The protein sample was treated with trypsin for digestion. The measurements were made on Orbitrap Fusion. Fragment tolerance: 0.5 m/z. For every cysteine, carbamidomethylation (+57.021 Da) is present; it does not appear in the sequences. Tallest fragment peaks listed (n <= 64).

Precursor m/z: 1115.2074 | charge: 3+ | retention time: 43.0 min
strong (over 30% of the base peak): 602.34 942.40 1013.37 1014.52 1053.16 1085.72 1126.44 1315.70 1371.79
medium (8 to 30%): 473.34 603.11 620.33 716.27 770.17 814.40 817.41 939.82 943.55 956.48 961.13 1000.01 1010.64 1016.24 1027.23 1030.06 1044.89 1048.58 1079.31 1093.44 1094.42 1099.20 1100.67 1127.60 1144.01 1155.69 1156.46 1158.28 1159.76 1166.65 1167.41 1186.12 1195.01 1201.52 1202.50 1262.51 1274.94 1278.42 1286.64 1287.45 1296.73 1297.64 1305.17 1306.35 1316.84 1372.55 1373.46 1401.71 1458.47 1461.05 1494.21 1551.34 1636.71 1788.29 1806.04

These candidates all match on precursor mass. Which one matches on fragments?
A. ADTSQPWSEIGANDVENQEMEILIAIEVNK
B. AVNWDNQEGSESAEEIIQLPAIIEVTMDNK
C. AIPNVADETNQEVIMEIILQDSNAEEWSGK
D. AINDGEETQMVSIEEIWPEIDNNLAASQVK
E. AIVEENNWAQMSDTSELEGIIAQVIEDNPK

E (AIVEENNWAQMSDTSELEGIIAQVIEDNPK).

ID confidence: 0.99
Matched peaks:
- 473.34: y(4)
- 602.34: y(5)
- 814.40: y(7)
- 942.40: y(8)
- 1013.37: y(9)
- 1126.44: y(10)
- 620.33: y(11) 2+
- 1296.73: y(12)
- 1195.01: y(22) 2+
- 1401.71: y(25) 2+
- 1636.71: y(29) 2+
- 956.48: b(8)
- 1155.69: b(10)
- 1286.64: b(11)
- 1053.16: b(19) 2+
- 1201.52: b(22) 2+
- 1371.79: b(25) 2+
- 1100.67: b(20)-H2O 2+
- 770.17: b(7) or y(14) 2+
- 943.55: y(8) iso1
- 1014.52: y(9) iso1
- 1127.60: y(10) iso1
- 1287.45: b(11) iso1
- 1297.64: y(12) iso1